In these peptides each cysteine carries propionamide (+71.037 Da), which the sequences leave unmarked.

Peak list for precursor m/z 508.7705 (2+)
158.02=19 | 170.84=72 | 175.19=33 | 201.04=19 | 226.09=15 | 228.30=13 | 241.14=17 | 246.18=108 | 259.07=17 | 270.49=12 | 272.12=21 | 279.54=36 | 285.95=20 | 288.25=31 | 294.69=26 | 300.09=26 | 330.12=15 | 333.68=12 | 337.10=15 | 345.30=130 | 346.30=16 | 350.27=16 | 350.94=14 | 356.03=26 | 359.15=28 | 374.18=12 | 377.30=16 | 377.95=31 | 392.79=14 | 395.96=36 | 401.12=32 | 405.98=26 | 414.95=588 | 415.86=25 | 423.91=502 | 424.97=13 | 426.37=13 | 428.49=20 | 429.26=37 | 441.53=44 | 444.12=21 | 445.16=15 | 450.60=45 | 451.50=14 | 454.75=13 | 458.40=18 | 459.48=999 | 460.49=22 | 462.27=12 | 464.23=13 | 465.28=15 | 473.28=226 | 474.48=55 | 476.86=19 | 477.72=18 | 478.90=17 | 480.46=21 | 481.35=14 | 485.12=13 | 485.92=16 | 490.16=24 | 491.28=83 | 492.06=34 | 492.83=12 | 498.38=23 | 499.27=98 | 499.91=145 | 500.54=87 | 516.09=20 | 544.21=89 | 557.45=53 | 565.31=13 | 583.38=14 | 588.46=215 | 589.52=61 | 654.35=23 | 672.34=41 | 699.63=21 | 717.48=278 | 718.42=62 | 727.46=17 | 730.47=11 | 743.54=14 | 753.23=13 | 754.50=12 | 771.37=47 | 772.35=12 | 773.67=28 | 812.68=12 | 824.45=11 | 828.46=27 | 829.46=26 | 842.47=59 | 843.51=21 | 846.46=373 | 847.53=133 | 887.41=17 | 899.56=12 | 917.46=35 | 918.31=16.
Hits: {"VAEEDKVAR": "very high, 99%"}
Precursor error: -3.3 ppm
Explained intensity: 73%
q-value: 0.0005
From protein: Homoserine dehydrogenase (CPZ25_007910, A0A4P9C982)
Position in protein: 48-56
Species: Eubacterium maltosivorans
Precursor neutral mass: 1015.526 Da
Residues whose order the peaks leave open: none
Identified fragments:
| m/z | ion |
|---|---|
| 175.19 | y1 |
| 246.18 | y2 |
| 272.12 | a3 |
| 294.69 | y5++ |
| 300.09 | b3 |
| 345.30 | y3 |
| 414.95 | y7-H2O++ |
| 423.91 | y7++ |
| 429.26 | b4 |
| 459.48 | y8++ |
| 473.28 | y4 |
| 499.91 | precursor-H2O++ |
| 500.54 | precursor-NH3++ |
| 544.21 | b5 |
| 588.46 | y5 |
| 589.52 | y5 isotope |
| 654.35 | b6-H2O |
| 672.34 | b6 |
| 717.48 | y6 |
| 718.42 | y6 isotope |
| 771.37 | b7 |
| 772.35 | b7 isotope |
| 828.46 | y7-H2O |
| 842.47 | b8 |
| 843.51 | b8 isotope |
| 846.46 | y7 |
| 847.53 | y7 isotope |
| 917.46 | y8 |
| 918.31 | y8 isotope |

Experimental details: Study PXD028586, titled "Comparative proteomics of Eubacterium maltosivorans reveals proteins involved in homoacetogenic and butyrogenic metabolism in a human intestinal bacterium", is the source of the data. The biological material was derived from Eubacterium maltosivorans. Enzymatic digestion was performed using trypsin. Setup: LTQ Orbitrap, CID. Fragment tolerance: 0.5 m/z.